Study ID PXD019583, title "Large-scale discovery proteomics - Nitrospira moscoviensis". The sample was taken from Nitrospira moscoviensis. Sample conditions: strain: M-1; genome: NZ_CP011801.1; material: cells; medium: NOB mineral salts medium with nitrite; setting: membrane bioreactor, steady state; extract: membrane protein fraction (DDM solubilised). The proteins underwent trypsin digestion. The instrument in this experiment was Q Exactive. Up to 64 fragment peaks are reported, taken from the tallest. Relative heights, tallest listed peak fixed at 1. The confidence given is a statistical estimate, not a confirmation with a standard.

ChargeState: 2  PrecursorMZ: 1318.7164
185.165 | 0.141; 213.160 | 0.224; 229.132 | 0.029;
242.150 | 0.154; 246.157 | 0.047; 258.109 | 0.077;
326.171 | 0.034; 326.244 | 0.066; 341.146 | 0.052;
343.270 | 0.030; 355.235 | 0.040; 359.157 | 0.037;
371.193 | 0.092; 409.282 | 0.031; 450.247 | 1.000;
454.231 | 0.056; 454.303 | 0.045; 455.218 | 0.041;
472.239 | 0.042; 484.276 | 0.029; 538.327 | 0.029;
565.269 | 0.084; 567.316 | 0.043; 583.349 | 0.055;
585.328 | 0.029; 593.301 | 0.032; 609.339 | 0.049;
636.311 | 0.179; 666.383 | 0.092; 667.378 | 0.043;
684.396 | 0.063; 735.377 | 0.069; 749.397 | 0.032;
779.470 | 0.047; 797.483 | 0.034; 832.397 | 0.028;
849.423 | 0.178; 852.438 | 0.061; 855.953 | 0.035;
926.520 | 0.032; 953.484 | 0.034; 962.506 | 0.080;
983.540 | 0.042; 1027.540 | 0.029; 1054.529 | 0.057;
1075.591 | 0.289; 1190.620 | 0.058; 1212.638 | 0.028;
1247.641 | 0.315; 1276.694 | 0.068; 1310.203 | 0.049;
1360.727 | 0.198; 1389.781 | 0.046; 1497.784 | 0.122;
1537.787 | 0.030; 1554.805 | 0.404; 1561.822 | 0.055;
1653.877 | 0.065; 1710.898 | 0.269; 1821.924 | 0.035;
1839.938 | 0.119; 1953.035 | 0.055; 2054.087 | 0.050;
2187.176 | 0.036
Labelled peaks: 246.157 (y2 +AR), 450.247 (y4 +GF), 565.269 (y5 +D), 636.311 (y6 +A), 735.377 (y7 +V), 849.423 (y8 +N), 962.506 (y9 +I), 1075.591 (y10 +L), 1190.620 (y11 +D), 1247.641 (y12 +G), 1360.727 (y13 +L), 1497.784 (y14 +H), 749.397 (y14^2), 1554.805 (y15 +G), 1653.877 (y16 +V), 1710.898 (y17 +G), 855.953 (y17^2), 1839.938 (y18 +E), 1953.035 (y19 +L), 2054.087 (y20 +T), 1027.540 (y20^2), 1212.638 (y23^2 +LQE), 213.160 (b2 +VI), 326.244 (b3 +L), 454.303 (b4 +Q), 583.349 (b5 +E), 684.396 (b6 +T), 797.483 (b7 +L), 926.520 (b8 +E), 983.540 (b9 +G), 1276.694 (b12 +VGH), 1389.781 (b13 +L), 1561.822 (b15 +GD), 2187.176 (b21), 229.132 (y2-17), 832.397 (y8-17), 1537.787 (y15-17), 1821.924 (y18-18), 666.383 (b6-18), 779.470 (b7-18), 185.165 (a2), 1310.203 (precursor-17^2), 242.150 (int(LQ)), 258.109 (int(QE)), 341.146 (int(QET-18)), 355.235 (int(ILQ)), 359.157 (int(QET)), 371.193 (int(LQE)), 472.239 (int(LQET)), 484.276 (int(ILQE))
Sequences that fit:
1. VILQETLEGVGHLGDLINVADGFAR, very high, 99%
Mods: none | Molecular formula: C117H190N32O37 | Monoisotopic mass: 2635.3970 Da | Error: +8.1 ppm | Matched intensity: 91% | Cleavages seen: 21 of 24 | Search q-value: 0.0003